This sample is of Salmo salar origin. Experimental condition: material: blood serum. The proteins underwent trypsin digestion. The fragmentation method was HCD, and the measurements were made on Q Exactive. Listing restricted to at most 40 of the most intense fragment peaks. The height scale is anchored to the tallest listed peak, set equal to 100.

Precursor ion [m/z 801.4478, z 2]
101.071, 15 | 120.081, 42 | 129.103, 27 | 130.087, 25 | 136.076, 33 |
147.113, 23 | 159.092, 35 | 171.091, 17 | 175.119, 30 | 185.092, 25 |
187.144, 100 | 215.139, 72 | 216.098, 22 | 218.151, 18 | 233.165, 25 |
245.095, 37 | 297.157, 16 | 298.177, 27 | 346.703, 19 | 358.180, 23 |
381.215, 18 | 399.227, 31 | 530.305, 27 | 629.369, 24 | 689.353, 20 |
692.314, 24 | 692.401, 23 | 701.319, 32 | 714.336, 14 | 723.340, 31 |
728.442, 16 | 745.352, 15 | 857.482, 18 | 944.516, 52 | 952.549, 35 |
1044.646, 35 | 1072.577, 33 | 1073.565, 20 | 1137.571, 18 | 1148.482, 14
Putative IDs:
#1 TITTLQSEVVNLQR (confidence 99%)
Modifications: none
Elemental formula: C68H120N20O24
Calculated monoisotopic mass: 1600.8784 Da
Source protein: Leucine-rich repeat-containing protein DDB_G0290503 isoform X1 (LOC106569441, A0ABM3CUI0)
Position in protein: 597-610
Termini: one end was not made by the enzyme
Explained peaks: {"101.071": "immonium Q", "175.119": "y1", "187.144": "a2", "215.139": "b2", "298.177": "b3-H2O", "399.227": "b4-H2O", "530.305": "y4", "629.369": "y5", "728.442": "y6", "857.482": "y7", "944.516": "y8"}